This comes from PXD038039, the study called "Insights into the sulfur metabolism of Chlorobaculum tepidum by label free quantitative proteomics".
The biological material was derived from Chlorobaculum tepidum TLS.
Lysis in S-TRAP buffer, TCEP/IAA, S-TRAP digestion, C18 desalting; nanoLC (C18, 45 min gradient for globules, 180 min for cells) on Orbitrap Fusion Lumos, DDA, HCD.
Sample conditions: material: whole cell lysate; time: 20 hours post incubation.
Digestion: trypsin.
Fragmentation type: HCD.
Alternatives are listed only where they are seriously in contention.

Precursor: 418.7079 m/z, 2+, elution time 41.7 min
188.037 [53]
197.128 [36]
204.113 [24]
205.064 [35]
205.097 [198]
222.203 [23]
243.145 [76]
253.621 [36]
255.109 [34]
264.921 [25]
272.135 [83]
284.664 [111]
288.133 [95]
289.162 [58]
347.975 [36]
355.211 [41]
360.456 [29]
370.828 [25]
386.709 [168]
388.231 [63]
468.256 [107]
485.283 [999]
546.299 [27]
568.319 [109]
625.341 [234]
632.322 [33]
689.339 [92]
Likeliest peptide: FGM(ox)PVNR
Estimated confidence: high, 99%
Modifications: oxidation on M3 | Chemical formula: C36H57N11O10S | Intensity explained: 84% | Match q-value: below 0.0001 | Species: Chlorobaculum tepidum | Observed mass: 835.401 Da | Order taken from the database: N6-R7
Assigned peaks: 289.162 (y2); 388.231 (y3); 485.283 (y4); 243.145 (y4^2+); 632.322 (y5); 689.339 (y6); 205.097 (b2); 272.135 (y2-NH3); 468.256 (y4-NH3); 568.319 (y5-CH4SO); 625.341 (y6-CH4SO); 288.133 (b3-CH4SO); 386.709 (prec-CH4SO^2+); 197.128 (internal PV); 205.064 (internal GM(ox))